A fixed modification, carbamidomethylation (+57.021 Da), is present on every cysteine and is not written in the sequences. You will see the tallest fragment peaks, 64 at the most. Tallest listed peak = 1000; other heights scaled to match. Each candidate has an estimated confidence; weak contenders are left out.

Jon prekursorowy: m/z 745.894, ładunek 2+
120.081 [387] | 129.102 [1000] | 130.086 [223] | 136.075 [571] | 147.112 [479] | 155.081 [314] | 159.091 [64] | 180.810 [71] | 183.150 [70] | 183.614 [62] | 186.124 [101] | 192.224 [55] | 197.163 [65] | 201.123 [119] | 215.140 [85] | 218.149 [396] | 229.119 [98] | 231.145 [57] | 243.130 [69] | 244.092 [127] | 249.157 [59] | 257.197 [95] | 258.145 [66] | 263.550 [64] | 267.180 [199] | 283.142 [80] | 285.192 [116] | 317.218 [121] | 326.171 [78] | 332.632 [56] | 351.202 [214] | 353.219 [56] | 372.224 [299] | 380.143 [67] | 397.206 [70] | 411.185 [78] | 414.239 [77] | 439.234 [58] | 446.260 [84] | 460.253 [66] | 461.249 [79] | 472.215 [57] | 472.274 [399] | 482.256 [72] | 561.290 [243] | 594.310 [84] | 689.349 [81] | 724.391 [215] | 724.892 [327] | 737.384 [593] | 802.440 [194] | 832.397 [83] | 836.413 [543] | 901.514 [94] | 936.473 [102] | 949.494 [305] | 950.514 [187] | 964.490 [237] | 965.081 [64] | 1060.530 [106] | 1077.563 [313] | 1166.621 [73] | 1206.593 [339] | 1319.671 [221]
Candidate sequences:
1) [Carbamyl]-KLEQLFQDEVAK (high)
Chemical formula: C66H107N17O22 | Cleavages seen: 11 of 11 | Source protein: Plectin (PLEC, Q15149) | Protein positions: 2652-2663 | Species: Homo sapiens | Order not fixed by the main ion series: none
Peak annotations: 129.10 = y1-H2O, 737.38 = p-NH3²⁺, 836.41 = y7, 147.11 = y1, 218.15 = y2, 120.08 = immonium F, 1206.59 = y10, 1077.56 = y9, 949.49 = y8, 561.29 = y5, 130.09 = y1-NH3, 1319.67 = y11, 267.18 = b2-H2O, 802.44 = b6, 244.09 = int. QD, 317.22 = y3, 201.12 = y2-NH3, 285.19 = b2, 1060.53 = y9-NH3, 229.12 = int. EV, 257.20 = a2, 446.26 = y4, 689.35 = y6, 414.24 = b3, 397.21 = b3-NH3

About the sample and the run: The origin of the sample is Homo sapiens. Sample details: run type: fraction series; strain: MHCC97H; material: cells; health: hepatocellular carcinoma; method: Q Exactive, data-dependent LC-MS/MS; fraction: fraction 4. Ions fragmented via HCD.